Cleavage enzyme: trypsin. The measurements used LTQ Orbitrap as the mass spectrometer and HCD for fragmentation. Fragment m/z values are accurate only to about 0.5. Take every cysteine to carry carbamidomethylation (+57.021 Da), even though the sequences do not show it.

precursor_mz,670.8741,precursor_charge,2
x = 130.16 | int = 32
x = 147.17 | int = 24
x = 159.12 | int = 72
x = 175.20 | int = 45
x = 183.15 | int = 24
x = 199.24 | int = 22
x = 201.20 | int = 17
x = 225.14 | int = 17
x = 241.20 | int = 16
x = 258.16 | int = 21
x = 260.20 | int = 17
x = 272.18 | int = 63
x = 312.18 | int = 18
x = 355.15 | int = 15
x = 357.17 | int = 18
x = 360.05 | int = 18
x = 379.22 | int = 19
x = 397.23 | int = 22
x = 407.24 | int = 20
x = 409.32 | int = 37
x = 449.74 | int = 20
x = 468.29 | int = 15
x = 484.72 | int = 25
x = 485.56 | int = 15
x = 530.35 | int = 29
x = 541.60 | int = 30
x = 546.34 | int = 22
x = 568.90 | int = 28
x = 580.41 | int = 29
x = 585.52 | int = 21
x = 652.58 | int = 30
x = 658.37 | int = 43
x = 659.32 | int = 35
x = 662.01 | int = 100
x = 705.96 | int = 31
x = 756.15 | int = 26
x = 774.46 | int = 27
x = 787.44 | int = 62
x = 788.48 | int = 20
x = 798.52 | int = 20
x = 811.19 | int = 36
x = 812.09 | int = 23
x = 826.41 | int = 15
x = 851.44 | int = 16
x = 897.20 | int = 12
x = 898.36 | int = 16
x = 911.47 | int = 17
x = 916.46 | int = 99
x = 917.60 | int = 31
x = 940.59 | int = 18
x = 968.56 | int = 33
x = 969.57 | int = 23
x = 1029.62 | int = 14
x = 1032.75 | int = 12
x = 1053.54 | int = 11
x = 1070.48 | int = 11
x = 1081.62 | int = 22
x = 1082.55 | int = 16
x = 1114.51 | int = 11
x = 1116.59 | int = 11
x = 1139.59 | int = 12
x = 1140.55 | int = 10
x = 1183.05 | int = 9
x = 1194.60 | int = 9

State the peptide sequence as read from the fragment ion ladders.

Neutral mass 1339.734 Da (precursor m/z 670.8741, 2+).

y fragments, read from the C-terminus, starting with one water and one proton (19.018):
y1 175.20: +156.18 = R
y 530.35: +355.15 = a gap, not read here
y 658.37: +128.02 = K/Q
y 787.44: +129.07 = E
y 916.46: +129.02 = E
y 1029.62: +113.16 = L/I
y 1116.59: +86.97 = S
Final y -> MH+: 224.15 = a gap that fits H + S (order open)

b series, N-terminal end first, starting from the mass of a proton (1.007):
b2 225.14: +224.13 = a gap that fits H + S (order open)
b3 312.18: +87.04 = S
b 1053.54: +741.36 = a gap, not read here
Beyond the last b ion, up to the whole peptide (MH+, less water): 269.19 = a gap that fits L/I + R (order open)

b 1053.54 plus y 530.35 differs from the neutral mass plus two protons by 242.14 = a gap that fits E + L/I, or K/Q + N (order open)
b 1053.54 plus y 175.20 differs from the neutral mass plus two protons by 113.01 = L/I

Partial sequence: <gap 224.13>SLEE(K/Q)<gap 242.14>LR. Mass does not tell L from I, so L stands for either.

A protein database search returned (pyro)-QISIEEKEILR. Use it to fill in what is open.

224.13 = (pyro)-QI (calculated 224.116)
242.14 = EI (calculated 242.127)
Calculated mass 1339.735 Da; observed 1339.734 Da.

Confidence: 0.99
Assigned peaks: 662.01 -> parent-H2O 2+ | 916.46 -> y7 | 787.44 -> y6 | 175.20 -> y1 | 658.37 -> y5 | 917.60 -> y7 isotope | 530.35 -> y4 | 397.23 -> a4 | 788.48 -> y6 isotope | 407.24 -> b4-H2O | 312.18 -> b3 | 225.14 -> b2 | 1029.62 -> y8 | 1116.59 -> y9 | 1053.54 -> b9